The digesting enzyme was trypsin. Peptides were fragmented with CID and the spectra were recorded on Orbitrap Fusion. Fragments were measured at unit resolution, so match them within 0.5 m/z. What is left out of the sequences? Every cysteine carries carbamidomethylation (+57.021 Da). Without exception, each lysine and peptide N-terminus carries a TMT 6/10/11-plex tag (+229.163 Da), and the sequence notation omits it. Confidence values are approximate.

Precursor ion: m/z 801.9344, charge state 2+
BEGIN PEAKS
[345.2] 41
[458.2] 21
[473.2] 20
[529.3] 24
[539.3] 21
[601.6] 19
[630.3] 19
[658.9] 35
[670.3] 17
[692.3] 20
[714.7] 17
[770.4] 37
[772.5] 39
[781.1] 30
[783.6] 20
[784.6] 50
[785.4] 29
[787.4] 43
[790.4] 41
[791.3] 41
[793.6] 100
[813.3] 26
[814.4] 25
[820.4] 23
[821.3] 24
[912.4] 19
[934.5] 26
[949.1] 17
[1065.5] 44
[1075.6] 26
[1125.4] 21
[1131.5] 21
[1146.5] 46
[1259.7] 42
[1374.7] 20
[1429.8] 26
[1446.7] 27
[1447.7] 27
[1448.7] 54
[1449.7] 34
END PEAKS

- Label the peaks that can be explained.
  539.3 y4; 670.3 y5; 783.6 y6; 345.2 b1; 458.2 b2; 529.3 b3; 692.3 b4; 820.4 b5; 601.6 b8^2

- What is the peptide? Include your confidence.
  DIAYQLMHNIR, probability 0.99

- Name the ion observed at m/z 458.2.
  It is b2 at m/z 458.2: the first 2 residues (DI), charge 1+.

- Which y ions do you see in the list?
  y4, y5 and y6.

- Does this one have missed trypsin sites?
  No missed cleavages.